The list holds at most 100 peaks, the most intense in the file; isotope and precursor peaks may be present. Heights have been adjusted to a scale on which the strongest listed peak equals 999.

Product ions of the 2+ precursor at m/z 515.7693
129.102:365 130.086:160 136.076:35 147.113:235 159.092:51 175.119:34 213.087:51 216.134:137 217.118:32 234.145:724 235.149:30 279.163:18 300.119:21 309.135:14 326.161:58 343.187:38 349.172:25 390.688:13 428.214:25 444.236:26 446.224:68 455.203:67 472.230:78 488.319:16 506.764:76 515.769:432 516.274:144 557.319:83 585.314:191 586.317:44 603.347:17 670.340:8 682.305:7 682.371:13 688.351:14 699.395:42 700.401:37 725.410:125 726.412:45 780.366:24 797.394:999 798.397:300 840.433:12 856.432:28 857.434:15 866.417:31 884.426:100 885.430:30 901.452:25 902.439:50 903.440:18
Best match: WRELPDSK (99%)
Mods: none
Monoisotopic mass: 1029.5243 Da
Error: -0.3 ppm
Bonds covered: 6 of 7
Protein match: Transcription factor A, mitochondrial (TFAM, Q00059)
Order not fixed by the main ion series: W1-R2
Assignments: 129.102 y(1)-18, 130.086 y(1)-17, 147.113 y(1), 159.092 immonium W, 213.087 internal PD, 216.134 y(2)-18, 217.118 y(2)-17, 234.145 y(2), 235.149 y(2) M+1, 300.119 internal PDS, 326.161 b(2)-17, 343.187 b(2), 349.172 y(3), 390.688 b(6)-17^2, 428.214 y(4)-18, 444.236 a(3), 446.224 y(4), 455.203 b(3)-17, 472.230 b(3), 506.764 precursor-18^2, 515.769 precursor^2, 516.274 precursor^2 M+1, 557.319 a(4), 585.314 b(4), 586.317 b(4) M+1, 670.340 y(6)-18, 682.371 b(5), 688.351 y(6), 780.366 b(6)-17, 797.394 b(6), 798.397 b(6) M+1, 856.432 a(7), 857.434 a(7) M+1, 866.417 b(7)-18, 884.426 b(7), 885.430 b(7) M+1

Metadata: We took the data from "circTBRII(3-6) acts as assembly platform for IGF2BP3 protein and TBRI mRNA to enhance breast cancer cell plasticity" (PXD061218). Sampled organism(s): Homo sapiens. Sample conditions: strain: MDA-MB-231; material: cell lysate; extract: RNA pull-down with biotinylated antisense probe, on-bead tryptic digest. The peptides result from digestion with trypsin. The instrument was Orbitrap Exploris 480, and the fragmentation method was HCD.